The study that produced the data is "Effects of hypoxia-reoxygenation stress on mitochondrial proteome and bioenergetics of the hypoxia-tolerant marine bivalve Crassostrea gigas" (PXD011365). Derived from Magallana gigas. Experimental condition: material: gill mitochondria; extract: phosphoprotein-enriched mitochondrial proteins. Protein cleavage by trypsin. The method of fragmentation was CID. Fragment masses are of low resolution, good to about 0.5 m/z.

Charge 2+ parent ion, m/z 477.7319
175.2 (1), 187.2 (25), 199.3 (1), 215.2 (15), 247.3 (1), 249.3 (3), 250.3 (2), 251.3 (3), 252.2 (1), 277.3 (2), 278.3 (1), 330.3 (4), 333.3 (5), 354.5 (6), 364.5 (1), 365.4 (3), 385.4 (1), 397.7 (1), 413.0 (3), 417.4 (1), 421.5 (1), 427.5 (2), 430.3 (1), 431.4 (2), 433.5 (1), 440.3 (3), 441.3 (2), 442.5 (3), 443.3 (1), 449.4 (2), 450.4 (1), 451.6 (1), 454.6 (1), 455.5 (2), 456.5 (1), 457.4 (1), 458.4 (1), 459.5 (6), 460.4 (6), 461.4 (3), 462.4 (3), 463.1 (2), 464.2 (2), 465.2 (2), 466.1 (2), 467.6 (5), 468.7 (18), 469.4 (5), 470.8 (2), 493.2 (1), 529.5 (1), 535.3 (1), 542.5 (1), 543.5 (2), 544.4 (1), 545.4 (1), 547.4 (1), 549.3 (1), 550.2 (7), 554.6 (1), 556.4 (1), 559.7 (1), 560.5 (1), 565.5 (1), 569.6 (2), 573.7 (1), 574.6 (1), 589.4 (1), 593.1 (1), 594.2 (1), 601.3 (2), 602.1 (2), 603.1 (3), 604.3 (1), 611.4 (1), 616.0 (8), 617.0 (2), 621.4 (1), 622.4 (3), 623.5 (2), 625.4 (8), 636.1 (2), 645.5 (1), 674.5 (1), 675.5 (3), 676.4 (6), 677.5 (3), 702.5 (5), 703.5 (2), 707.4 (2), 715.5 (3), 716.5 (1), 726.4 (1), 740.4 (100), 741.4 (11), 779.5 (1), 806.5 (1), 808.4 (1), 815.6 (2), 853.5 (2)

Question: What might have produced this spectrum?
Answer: TLDYEWK, 0.99

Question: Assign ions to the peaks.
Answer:
  187.2 a2
  215.2 b2
  330.3 b3
  333.3 y2
  462.4 y3
  468.7 prec-H2O^2
  622.4 b5
  623.5 b5+i
  625.4 y4
  740.4 y5
  741.4 y5+i

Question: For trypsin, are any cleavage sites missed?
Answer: None.

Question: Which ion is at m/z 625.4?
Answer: m/z 625.4 is y4: the last 4 residues (YEWK), charge 1+.

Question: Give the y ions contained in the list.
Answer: y2, y3, y4 and y5.

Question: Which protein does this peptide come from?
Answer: non-specific serine/threonine protein kinase (J7HDW1), residues 438 to 444; number of other genes with the same peptide: 7.